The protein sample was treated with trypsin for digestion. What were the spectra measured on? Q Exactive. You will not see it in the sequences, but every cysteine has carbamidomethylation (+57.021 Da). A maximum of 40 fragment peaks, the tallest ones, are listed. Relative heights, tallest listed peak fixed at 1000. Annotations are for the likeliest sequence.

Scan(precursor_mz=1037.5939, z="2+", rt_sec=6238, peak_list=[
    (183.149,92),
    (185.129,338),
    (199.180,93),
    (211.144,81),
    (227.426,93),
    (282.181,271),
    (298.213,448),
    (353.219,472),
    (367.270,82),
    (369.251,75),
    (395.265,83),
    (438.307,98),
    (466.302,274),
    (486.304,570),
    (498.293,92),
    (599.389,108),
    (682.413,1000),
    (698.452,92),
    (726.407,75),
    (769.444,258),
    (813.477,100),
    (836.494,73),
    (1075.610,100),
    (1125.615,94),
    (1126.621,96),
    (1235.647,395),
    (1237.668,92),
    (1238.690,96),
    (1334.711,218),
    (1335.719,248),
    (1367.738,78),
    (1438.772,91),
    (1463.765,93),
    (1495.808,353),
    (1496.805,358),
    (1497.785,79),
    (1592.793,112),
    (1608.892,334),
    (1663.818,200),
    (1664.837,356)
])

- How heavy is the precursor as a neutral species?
  First m/z − 1.00728, then × 2: 2073.173 Da.

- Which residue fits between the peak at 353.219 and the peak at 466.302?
  Taking the difference yields 113.083, in agreement with leucine or isoleucine (L/I), residue mass 113.084.

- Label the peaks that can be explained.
  682.413 = y6 | 769.444 = y7 +S | 1125.615 = y10 +DQL | 1238.690 = y11 +I | 1367.738 = y12 +E | 1438.772 = y13 +A | 1495.808 = y14 +G | 1608.892 = y15 +L | 282.181 = b3 +API | 353.219 = b4 +A | 466.302 = b5 +I | 836.494 = b9 | 438.307 = a5 | 183.149 = internal PI-CO | 185.129 = internal IA | 211.144 = internal PI | 298.213 = internal IAI | 395.265 = internal PIAI | 1126.621 = y10 isotope | 1496.805 = y14 isotope

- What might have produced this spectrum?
  APIAILGAEIDQLSPPELVK
Match confidence: 0.98

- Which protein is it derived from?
  Dienelactone hydrolase domain-containing protein (LOC101244119, A0A3Q7I6S0), residues 164 to 183.

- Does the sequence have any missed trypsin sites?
  There are none.

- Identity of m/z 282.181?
  m/z 282.181 represents b3, namely the first 3 residues (API), charge 1+.

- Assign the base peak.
  mz=682.413; ion=y6; description=the last 6 residues (PPELVK), charge 1+